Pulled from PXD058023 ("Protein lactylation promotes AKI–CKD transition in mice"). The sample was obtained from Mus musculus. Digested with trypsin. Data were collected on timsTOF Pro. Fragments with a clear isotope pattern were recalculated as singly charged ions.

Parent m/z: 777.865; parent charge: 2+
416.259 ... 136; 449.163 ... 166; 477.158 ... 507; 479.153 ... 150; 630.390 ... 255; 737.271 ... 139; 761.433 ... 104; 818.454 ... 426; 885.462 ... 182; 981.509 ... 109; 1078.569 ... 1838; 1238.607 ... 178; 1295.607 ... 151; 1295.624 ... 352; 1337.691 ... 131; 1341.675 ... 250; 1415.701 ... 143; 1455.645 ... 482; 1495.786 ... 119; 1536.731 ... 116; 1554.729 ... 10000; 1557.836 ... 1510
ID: VC(+57.02)GC(+57.02)PYGMK(+86.04)LQR 90%
Elemental formula: C65H107N19O19S3
Monoisotopic mass: 1553.7153 Da
Share of listed intensity explained: 84%
Taxon: Mus musculus
Observed mass: 1553.715 Da
Order taken from the database: L10-R12
Matched peaks: y3 416.259; a4 449.163; b4 477.158; y4 630.390; b6 737.271; y5 761.433; y6 818.454; y7 981.509; y8 1078.569; y9 1238.607; y10 1295.624; y11 1455.645; prec 1554.729